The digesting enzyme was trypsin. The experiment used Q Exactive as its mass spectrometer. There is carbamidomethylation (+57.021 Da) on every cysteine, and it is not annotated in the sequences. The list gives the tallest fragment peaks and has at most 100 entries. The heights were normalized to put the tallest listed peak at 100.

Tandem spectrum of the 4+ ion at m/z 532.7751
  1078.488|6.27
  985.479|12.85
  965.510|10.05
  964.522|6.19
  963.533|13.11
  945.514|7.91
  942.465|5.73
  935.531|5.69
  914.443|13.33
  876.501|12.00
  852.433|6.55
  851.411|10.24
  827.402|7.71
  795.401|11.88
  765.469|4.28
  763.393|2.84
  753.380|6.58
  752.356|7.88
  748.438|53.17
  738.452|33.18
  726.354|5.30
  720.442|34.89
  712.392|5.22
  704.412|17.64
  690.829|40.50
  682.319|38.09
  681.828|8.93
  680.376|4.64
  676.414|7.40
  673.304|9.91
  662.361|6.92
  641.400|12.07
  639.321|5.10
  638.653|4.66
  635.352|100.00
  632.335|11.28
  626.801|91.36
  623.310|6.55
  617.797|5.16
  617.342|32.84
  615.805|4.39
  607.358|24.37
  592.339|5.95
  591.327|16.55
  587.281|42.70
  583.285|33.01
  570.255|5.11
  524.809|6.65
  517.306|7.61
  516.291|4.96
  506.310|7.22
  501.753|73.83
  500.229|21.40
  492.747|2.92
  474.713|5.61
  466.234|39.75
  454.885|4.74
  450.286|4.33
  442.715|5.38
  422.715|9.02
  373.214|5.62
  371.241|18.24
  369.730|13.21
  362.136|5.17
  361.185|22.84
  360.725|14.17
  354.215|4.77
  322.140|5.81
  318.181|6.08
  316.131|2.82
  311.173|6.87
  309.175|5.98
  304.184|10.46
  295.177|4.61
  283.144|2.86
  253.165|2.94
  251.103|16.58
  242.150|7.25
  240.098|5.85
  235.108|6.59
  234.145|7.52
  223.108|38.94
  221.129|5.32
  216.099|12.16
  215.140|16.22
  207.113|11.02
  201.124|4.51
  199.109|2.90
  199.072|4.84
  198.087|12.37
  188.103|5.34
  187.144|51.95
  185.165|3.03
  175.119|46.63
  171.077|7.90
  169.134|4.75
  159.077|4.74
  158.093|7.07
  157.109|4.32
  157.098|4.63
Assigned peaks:
- 175.119: y1 +R
- 361.185: y3 +GE
- 587.281: y5 +PE
- 422.715: y7^2+ +TR
- 466.234: y8^2+ +S
- 501.753: y9^2+ +A
- 583.285: y10^2+ +Y
- 626.801: y11^2+ +S
- 690.829: y12^2+ +Q
- 638.653: y16^3+
- 215.140: b2 +TI
- 371.241: b3 +R
- 635.352: b5 +YT
- 318.181: b5^2+
- 748.438: b6 +I
- 876.501: b7 +Q
- 963.533: b8 +S
- 157.109: y1-18
- 158.093: y1-17
- 570.255: y5-17
- 726.354: y6-17
- 827.402: y7-17
- 914.443: y8-17
- 985.479: y9-17
- 492.747: y9-18^2+
- 617.797: y11-18^2+
- 681.828: y12-18^2+
- 682.319: y12-17^2+
- 354.215: b3-17
- 516.291: b4-18
- 617.342: b5-18
- 309.175: b5-18^2+
- 945.514: b8-18
- 187.144: a2
- 607.358: a5
- 720.442: a6
- 935.531: a8
- 159.077: int AS
- 188.103: int QS-28
- 198.087: int QS-18
- 207.113: int YA-28
- 216.099: int QS
- 223.108: int SY-28
- 235.108: int YA
- 242.150: int IQ
- 251.103: int SY
- 322.140: int SYA
Putative peptide: TIRYTIQSYASTRPEGER
Conf.: confident, 99%
Other candidates: none found
Formula: C91H146N28O31
Calculated monoisotopic mass: 2127.0709 Da
Precursor error: +0.2 ppm
Cleavages seen: 12 of 17
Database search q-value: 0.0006
Measured neutral mass: 2127.071 Da